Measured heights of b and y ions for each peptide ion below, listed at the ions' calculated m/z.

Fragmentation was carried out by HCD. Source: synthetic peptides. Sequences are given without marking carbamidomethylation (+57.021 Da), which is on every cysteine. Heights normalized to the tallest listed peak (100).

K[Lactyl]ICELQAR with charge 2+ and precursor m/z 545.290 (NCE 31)
(616.341, 100) y5, (175.119, 68) y1, (314.207, 66) b2, (246.156, 58) y2, (374.215, 55) y3, (487.299, 52) y4, (474.238, 18) b3, (776.372, 16) y6

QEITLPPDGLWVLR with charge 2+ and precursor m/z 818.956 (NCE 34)
(258.108, 100) b2, (175.119, 93) y1, (1052.589, 45) y9, (371.193, 32) b3, (288.203, 11) y2, (743.456, 7) y6

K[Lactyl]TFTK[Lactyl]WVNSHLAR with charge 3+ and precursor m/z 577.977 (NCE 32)
(697.374, 100) y6, (796.442, 85) y7, (302.171, 75) b2, (982.522, 56) y8, (175.119, 55) y1, (583.331, 43) y5, (642.346, 38) y10^2, (359.240, 37) y3,
(591.823, 34) y9^2, (715.881, 30) y11^2, (449.239, 28) b3, (246.156, 20) y2, (491.764, 18) y8^2, (766.404, 15) y12^2, (496.299, 15) y4, (550.287, 15) b4,
(349.191, 11) y6^2, (1182.638, 11) y9, (779.407, 10) b12^2, (398.725, 8) y7^2, (1283.686, 7) y10, (687.346, 6) b10^2, (248.653, 5) y4^2, (292.169, 5) y5^2,
(750.403, 3) b5, (468.745, 3) b6^2, (225.123, 2) b3^2, (743.888, 1) b11^2

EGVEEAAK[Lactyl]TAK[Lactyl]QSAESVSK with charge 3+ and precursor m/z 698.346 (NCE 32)
(835.416, 100) y8, (707.357, 93) y7, (147.113, 81) y1, (234.145, 75) y2, (187.071, 67) b2, (420.245, 66) y4, (518.269, 52) y9^2, (1035.532, 51) y9,
(982.495, 35) y18^2, (615.262, 30) b6, (286.140, 29) b3, (886.415, 22) b8, (1106.569, 21) y10, (620.325, 21) y6, (686.299, 14) b7, (987.463, 11) b9,
(1258.616, 10) b11, (930.447, 10) b17^2, (1207.616, 10) y11, (333.213, 10) y3, (415.182, 8) b4, (604.312, 7) y11^2, (1058.500, 7) b10, (443.711, 6) b8^2,
(904.450, 5) y16^2, (880.913, 5) b16^2, (775.407, 4) y14^2, (1549.807, 3) y14

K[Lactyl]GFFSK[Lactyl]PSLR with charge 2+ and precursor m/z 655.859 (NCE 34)
(1023.515, 100) b8, (175.119, 53) y1, (258.145, 28) b2, (405.213, 14) b3, (759.436, 14) y6, (472.288, 12) y4, (1110.594, 12) y9, (906.504, 9) y7,
(1053.573, 7) y8, (512.261, 6) b8^2, (288.203, 5) y2

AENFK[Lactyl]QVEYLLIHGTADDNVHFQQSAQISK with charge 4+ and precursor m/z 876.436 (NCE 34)
(991.969, 100) y18^2, (201.087, 75) b2, (923.440, 75) y17^2, (315.130, 75) b3, (1036.542, 64) y9, (234.145, 54) y2, (1173.601, 49) y10, (147.113, 42) y1,
(587.304, 33) y10^2, (889.474, 32) y8, (1048.511, 32) y19^2, (462.198, 28) b4, (905.124, 25) y24^3, (1105.053, 25) y20^2, (1307.632, 25) b22^2, (1307.648, 25) y23^2,
(1161.595, 24) y21^2, (662.314, 24) b5, (347.229, 22) y3, (661.649, 21) y18^3, (633.357, 20) y6, (894.929, 19) y16^2, (1014.516, 16) y26^3, (1243.127, 14) y22^2,
(761.415, 14) y7, (829.433, 14) b13^2, (872.091, 13) b22^3, (872.101, 13) y23^3, (546.325, 13) y5, (1357.183, 12) y24^2, (1421.212, 12) y25^2, (693.860, 11) y12^2,
(475.287, 11) y4, (1386.712, 11) y12, (947.810, 10) y25^3, (774.733, 10) y21^3, (1845.873, 9) y17, (751.373, 9) y13^2, (829.087, 9) y22^3, (1018.484, 8) b8,
(908.467, 7) b15^2, (1063.539, 7) y27^3, (808.887, 7) y14^2, (790.373, 7) b6, (844.405, 6) y15^2, (1788.851, 5) y16, (591.277, 5) b9^2

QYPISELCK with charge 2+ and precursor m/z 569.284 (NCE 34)
(846.439, 100) y7, (636.302, 63) y5, (307.143, 31) y2, (423.723, 22) y7^2, (749.386, 21) y6, (420.228, 20) y3, (147.113, 19) y1, (292.129, 9) b2,
(549.270, 9) y4, (505.255, 5) y8^2, (718.341, 4) b6, (1009.502, 2) y8

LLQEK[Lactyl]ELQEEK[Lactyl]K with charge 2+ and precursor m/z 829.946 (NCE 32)
(975.499, 100) y7, (347.229, 88) y2, (1175.615, 81) y8, (147.113, 65) y1, (227.175, 63) b2, (846.457, 61) y6, (1304.658, 49) y9, (733.373, 48) y5,
(355.234, 47) b3, (605.314, 44) y4, (476.271, 36) y3, (813.435, 28) b6, (1432.717, 15) y10, (926.519, 12) b7, (588.311, 11) y8^2, (484.277, 10) b4,
(716.862, 10) y10^2, (684.393, 5) b5

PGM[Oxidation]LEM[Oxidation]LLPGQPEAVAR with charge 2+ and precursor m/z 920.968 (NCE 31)
(924.490, 100) y9, (642.357, 26) y6, (302.117, 20) b3, (175.119, 18) y1, (804.363, 13) b7, (917.447, 11) b8, (1037.574, 10) y10, (691.279, 8) b6,
(544.244, 7) b5, (1297.693, 7) y12, (827.437, 7) y8, (1150.658, 5) y11, (416.262, 5) y4, (155.081, 5) b2, (415.201, 4) b4, (345.224, 4) y3,
(246.156, 3) y2, (1014.500, 2) b9, (770.414, 1) y14^2, (770.416, 1) y7, (1071.521, 1) b10

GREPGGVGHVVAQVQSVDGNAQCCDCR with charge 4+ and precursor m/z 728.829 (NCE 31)
(622.828, 100) b13^2, (672.363, 67) b14^2, (770.238, 56) y5, (424.212, 45) b9^2, (898.296, 39) y6, (558.799, 37) b12^2, (335.150, 34) y2, (473.746, 33) b10^2,
(736.392, 32) b15^2, (523.281, 28) b11^2, (610.207, 22) y4, (1255.425, 19) y10, (175.119, 18) y1, (779.908, 16) b16^2, (1140.398, 16) y9, (969.334, 15) y7,
(450.177, 12) y3, (1045.554, 10) b11, (520.274, 9) b16^3, (915.466, 9) b19^2, (710.358, 9) b8, (829.442, 8) b17^2, (385.623, 8) y5^2, (847.417, 8) b9,
(972.488, 7) b20^2, (946.485, 7) b10, (1083.376, 6) y8, (343.172, 5) b3, (653.337, 5) b7, (214.130, 4) b2, (485.170, 4) y7^2, (1116.591, 4) b12,
(1441.525, 4) y12, (1244.649, 4) b13, (886.956, 3) b18^2, (449.652, 3) y6^2, (415.555, 3) b13^3, (1008.006, 3) b21^2, (283.144, 2) b9^3, (1343.718, 2) b14,
(497.247, 2) b5, (1354.493, 2) y11, (554.268, 2) b6, (448.577, 2) b14^3, (305.607, 1) y4^2, (491.264, 1) b15^3, (372.868, 1) b12^3, (721.266, 1) y12^2,
(952.429, 1) y26^3, (355.683, 1) b8^2, (1471.776, 1) b15, (1289.580, 1) b25^2, (570.703, 1) y9^2, (542.192, 1) y8^2, (628.216, 1) y10^2, (913.399, 1) b26^3,
(249.127, 1) b5^2, (1569.584, 1) y13

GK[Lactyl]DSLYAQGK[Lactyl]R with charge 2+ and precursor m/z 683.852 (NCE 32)
(794.416, 100) y6, (1109.559, 79) y9, (631.352, 78) y5, (258.145, 69) b2, (994.532, 46) y8, (560.315, 39) y4, (373.172, 38) b3, (432.257, 33) y3,
(907.500, 29) y7, (175.119, 28) y1, (935.447, 23) b8, (468.227, 11) b8^2, (573.288, 10) b5, (460.204, 10) b4, (555.283, 7) y9^2, (375.235, 6) y2,
(807.388, 4) b7, (736.351, 3) b6, (655.341, 3) y10^2, (1192.584, 1) b10, (1309.675, 1) y10